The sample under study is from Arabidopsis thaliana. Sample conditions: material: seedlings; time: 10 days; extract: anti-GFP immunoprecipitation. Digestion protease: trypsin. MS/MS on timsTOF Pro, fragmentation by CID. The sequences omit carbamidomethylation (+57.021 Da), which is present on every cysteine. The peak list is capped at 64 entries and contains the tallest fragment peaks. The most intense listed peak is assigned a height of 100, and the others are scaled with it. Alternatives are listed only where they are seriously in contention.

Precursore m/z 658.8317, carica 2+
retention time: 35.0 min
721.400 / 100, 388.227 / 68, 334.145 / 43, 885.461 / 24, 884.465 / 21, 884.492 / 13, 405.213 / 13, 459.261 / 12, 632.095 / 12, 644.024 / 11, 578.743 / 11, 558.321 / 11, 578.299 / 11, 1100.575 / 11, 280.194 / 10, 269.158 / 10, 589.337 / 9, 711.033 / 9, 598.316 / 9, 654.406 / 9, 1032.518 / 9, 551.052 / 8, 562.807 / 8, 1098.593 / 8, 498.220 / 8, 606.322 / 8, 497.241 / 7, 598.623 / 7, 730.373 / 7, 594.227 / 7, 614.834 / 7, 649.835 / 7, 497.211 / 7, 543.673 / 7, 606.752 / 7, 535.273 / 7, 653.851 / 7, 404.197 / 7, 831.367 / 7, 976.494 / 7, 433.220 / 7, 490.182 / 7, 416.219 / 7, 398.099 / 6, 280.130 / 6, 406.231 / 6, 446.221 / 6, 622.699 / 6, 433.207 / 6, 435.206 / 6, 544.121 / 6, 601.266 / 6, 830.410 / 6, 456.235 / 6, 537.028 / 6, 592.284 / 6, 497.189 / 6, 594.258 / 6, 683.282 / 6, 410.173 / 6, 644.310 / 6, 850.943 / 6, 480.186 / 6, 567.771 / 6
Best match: FADVYYVAPSGK
Confidence: almost certain
Calculated mass: 1315.6449 Da | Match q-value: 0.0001 | Stretches of unproven order: F1-D3, P9-K12
Fragment annotation: 334.145: b3+, 388.227: y4+, 433.207: b4+, 459.261: y5+, 558.321: y6+, 649.835: precursor-H2O++, 721.400: y7+, 884.465: y8+